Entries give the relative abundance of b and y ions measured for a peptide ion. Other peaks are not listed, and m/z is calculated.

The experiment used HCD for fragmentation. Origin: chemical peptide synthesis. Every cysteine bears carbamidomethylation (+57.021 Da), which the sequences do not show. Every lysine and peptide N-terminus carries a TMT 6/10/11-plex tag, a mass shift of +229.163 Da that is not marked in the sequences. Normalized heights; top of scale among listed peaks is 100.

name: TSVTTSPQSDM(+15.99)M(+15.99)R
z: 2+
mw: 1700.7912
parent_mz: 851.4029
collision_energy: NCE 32
mz_values: [175.119, 322.154, 331.218, 418.250, 469.190, 517.318, 584.217, 618.366, 671.249, 719.414, 806.446, 896.360, 983.392, 1031.557, 1084.440, 1118.589, 1185.487, 1233.616, 1284.556, 1371.588, 1380.651, 1527.687]
intensity_values: [33, 5, 59, 48, 53, 77, 2, 55, 3, 55, 100, 20, 11, 28, 10, 11, 21, 96, 6, 13, 7, 5]
annotation: ["y1", "y2", "b1", "b2", "y3", "b3", "y4", "b4", "y5", "b5", "b6", "y7", "y8", "b8", "y9", "b9", "y10", "b10", "y11", "y12", "b11", "b12"]

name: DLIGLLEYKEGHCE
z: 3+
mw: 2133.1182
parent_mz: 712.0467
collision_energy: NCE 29
mz_values: [148.060, 308.091, 345.197, 445.150, 458.281, 494.740, 502.171, 571.365, 576.271, 628.387, 631.214, 640.793, 697.335, 741.471, 752.463, 753.877, 782.387, 816.984, 838.929, 845.495, 854.555, 895.471, 914.024, 983.597, 988.472, 1146.661, 1151.535, 1280.578, 1393.662]
intensity_values: [1, 81, 13, 42, 13, 11, 38, 20, 51, 39, 29, 21, 20, 67, 100, 3, 8, 77, 2, 98, 22, 3, 61, 22, 21, 3, 13, 10, 3]
annotation: ["y1", "y2", "b1", "y3", "b2", "y6++", "y4", "b3", "y7++", "b4", "y5", "y8++", "y9++", "b5", "b9++", "y10++", "y11++", "b10++", "y12++", "b11++", "b6", "y13++", "b12++", "b7", "y6", "b8", "y7", "y8", "y9"]

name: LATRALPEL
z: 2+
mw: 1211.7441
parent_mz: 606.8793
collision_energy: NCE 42
mz_values: [132.102, 261.145, 336.224, 343.254, 358.197, 371.742, 400.237, 414.291, 428.284, 471.281, 476.811, 515.339, 541.332, 671.440, 742.477, 799.467, 855.561, 870.504]
intensity_values: [6, 9, 75, 40, 75, 24, 2, 100, 16, 6, 9, 25, 20, 12, 6, 6, 6, 27]
annotation: ["y1", "y2", "b4++", "b1", "y3", "b5++", "y7++", "b2", "b6++", "y4", "b7++", "b3", "b8++", "b4", "b5", "y7", "b6", "y8"]

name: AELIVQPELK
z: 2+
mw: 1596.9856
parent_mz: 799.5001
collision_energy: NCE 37
mz_values: [301.207, 376.276, 430.250, 489.360, 543.334, 618.402, 656.418, 715.455, 755.486, 843.514, 883.545, 942.582, 1055.666, 1109.640, 1168.750, 1222.724, 1297.793]
intensity_values: [21, 34, 73, 28, 89, 7, 83, 100, 47, 16, 40, 23, 9, 5, 5, 2, 3]
annotation: ["b1", "y1", "b2", "y2", "b3", "y3", "b4", "y4", "b5", "y5", "b6", "y6", "y7", "b8", "y8", "b9", "y9"]

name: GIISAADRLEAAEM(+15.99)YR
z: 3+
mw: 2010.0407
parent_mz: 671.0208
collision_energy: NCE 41
mz_values: [175.119, 287.192, 338.182, 400.276, 507.301, 513.360, 577.785, 600.392, 628.364, 663.883, 671.429, 699.401, 742.466, 763.922, 857.493]
intensity_values: [58, 27, 18, 46, 26, 33, 4, 40, 36, 27, 42, 50, 21, 100, 40]
annotation: ["y1", "b1", "y2", "b2", "b8++", "b3", "y9++", "b4", "b10++", "b11++", "b5", "b12++", "b6", "b13++", "b7"]

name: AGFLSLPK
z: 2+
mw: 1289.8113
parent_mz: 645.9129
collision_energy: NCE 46
mz_values: [301.207, 358.229, 376.276, 473.328, 505.297, 586.413, 618.381, 673.445, 705.413, 786.529, 818.497]
intensity_values: [25, 40, 24, 100, 64, 6, 43, 6, 52, 3, 6]
annotation: ["b1", "b2", "y1", "y2", "b3", "y3", "b4", "y4", "b5", "y5", "b6"]

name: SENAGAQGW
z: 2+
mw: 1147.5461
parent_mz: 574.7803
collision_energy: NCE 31
mz_values: [205.097, 262.119, 390.177, 446.245, 560.288, 631.325, 688.346, 759.383, 887.442, 944.464]
intensity_values: [43, 43, 4, 8, 38, 30, 100, 95, 74, 42]
annotation: ["y1", "y2", "y3", "b2", "b3", "b4", "b5", "b6", "b7", "b8"]

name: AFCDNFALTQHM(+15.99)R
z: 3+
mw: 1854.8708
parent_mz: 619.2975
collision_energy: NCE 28
mz_values: [175.119, 230.110, 294.140, 301.207, 322.154, 344.663, 401.205, 436.724, 448.276, 459.213, 510.258, 567.280, 587.272, 608.306, 688.320, 723.333, 767.869, 801.404, 837.376, 841.387, 872.441, 984.445, 1019.509, 1055.482, 1168.566]
intensity_values: [10, 6, 2, 5, 12, 19, 18, 16, 27, 23, 9, 7, 21, 34, 62, 36, 3, 50, 100, 3, 32, 17, 4, 28, 5]
annotation: ["y1", "y3++", "y4++", "b1", "y2", "y5++", "y6++", "y7++", "b2", "y3", "y8++", "y9++", "y4", "b3", "y5", "b4", "b11++", "y6", "b5", "b12++", "y7", "b6", "y8", "b7", "b8"]

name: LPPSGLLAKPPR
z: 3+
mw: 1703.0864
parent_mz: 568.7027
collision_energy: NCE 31
mz_values: [175.119, 272.172, 343.254, 363.745, 369.224, 399.263, 440.307, 455.805, 540.858, 584.374, 632.901, 668.442, 681.427, 726.482, 794.497, 797.519, 910.604, 1264.794]
intensity_values: [4, 3, 34, 1, 10, 3, 1, 3, 1, 1, 9, 22, 100, 3, 6, 5, 3, 1]
annotation: ["y1", "y2", "b1", "y4++", "y3", "y5++", "b2", "y6++", "y8++", "y9++", "y10++", "b9++", "y11++", "y4", "b6", "y5", "y6", "y10"]